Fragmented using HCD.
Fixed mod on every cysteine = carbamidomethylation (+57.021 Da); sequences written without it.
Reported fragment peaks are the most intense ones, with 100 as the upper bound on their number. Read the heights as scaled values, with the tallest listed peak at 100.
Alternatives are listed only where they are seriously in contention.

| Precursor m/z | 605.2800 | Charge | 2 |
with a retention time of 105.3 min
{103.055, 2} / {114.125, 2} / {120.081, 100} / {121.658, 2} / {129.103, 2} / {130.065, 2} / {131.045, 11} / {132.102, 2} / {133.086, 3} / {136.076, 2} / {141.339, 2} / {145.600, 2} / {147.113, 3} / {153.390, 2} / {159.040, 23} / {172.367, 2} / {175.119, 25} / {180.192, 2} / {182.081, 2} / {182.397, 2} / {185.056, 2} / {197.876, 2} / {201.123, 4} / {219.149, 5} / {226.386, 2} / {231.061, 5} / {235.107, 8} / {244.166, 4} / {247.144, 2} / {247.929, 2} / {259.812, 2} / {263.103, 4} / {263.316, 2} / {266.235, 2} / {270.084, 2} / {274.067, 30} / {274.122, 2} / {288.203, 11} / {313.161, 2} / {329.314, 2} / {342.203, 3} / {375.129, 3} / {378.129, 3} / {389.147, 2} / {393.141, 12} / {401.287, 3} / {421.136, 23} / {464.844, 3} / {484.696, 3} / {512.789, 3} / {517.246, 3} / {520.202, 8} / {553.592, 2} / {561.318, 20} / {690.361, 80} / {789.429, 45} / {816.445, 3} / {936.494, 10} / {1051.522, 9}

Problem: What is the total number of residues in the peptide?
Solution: Residues: 9.

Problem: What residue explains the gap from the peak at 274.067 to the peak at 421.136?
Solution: The match is phenylalanine (F): gap 147.069, residue mass 147.068.

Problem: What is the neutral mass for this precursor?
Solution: The value is 1208.545 Da, the product of (m/z − 1.00728) and 2.

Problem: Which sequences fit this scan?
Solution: (+43.01)-DDFVECLLR
P(correct): 0.99

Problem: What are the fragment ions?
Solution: 120.08 (immonium F), 131.05 (a1), 159.04 (b1), 175.12 (y1), 219.15 (FV-CO internal), 235.11 (DF-CO internal), 247.14 (FV internal), 263.10 (DF internal), 274.07 (b2), 274.12 (CL internal), 288.20 (y2), 389.15 (VEC internal), 393.14 (a3), 401.29 (y3), 421.14 (b3), 520.20 (b4), 561.32 (y4), 690.36 (y5), 789.43 (y6), 936.49 (y7), 1051.52 (y8)

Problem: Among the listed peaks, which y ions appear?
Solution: y1, y2, y3, y4, y5, y6, y7 and y8.

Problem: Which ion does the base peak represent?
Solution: Assignment for m/z 120.081: immonium F, i.e. the immonium ion of phenylalanine.

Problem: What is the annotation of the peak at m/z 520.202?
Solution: m/z 520.202 corresponds to b4, i.e. the first 4 residues (DDFV), charge 1+.